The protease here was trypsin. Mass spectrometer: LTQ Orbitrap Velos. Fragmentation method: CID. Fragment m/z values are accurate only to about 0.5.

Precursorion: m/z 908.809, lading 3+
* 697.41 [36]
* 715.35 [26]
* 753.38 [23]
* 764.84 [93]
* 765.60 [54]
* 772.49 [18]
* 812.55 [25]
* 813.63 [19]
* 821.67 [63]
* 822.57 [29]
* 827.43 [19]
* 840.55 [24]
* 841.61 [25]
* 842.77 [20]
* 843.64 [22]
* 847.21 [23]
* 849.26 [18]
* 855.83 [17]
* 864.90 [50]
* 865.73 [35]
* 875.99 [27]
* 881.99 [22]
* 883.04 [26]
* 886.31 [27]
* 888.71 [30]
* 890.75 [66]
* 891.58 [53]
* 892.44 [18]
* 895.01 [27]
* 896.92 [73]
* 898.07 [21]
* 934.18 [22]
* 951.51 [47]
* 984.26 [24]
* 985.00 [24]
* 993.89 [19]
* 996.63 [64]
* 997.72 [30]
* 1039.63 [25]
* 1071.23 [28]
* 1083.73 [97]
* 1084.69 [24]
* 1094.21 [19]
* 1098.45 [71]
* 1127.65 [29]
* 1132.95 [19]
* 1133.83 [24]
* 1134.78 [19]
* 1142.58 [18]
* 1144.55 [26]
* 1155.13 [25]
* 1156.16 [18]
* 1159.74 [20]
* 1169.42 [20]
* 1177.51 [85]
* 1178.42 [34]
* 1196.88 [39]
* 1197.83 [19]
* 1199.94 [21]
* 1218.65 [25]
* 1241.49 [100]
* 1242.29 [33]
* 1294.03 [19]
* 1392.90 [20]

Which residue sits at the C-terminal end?
Residue: lysine (K).

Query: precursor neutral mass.
Computed: 2723.405 Da. Method: (m/z − 1.00728) × 3.

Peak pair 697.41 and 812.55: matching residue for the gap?
The match is aspartate (D): gap 115.14, residue mass 115.03.

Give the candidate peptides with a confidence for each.
  C[+71.0371]NQIESEAVRLDVISSPDILVQPK	0.99

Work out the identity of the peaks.
* 697.41 = y6+
* 715.35 = b12++
* 764.84 = b13++
* 812.55 = y7+
* 821.67 = b14++
* 840.55 = y15++
* 864.90 = b15++
* 996.63 = y9+
* 997.72 = y9+ isotope
* 1071.23 = b19++
* 1083.73 = y10+
* 1084.69 = y10+ isotope
* 1098.45 = y20++
* 1127.65 = b20++
* 1177.51 = b21++
* 1196.88 = y11+
* 1197.83 = y11+ isotope
* 1218.65 = y22++
* 1241.49 = b22++

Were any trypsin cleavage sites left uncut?
1, C-terminal to R10.

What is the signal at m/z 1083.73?
Ion y10+ is the peak at m/z 1083.73: the last 10 residues (SSPDILVQPK), charge 1+.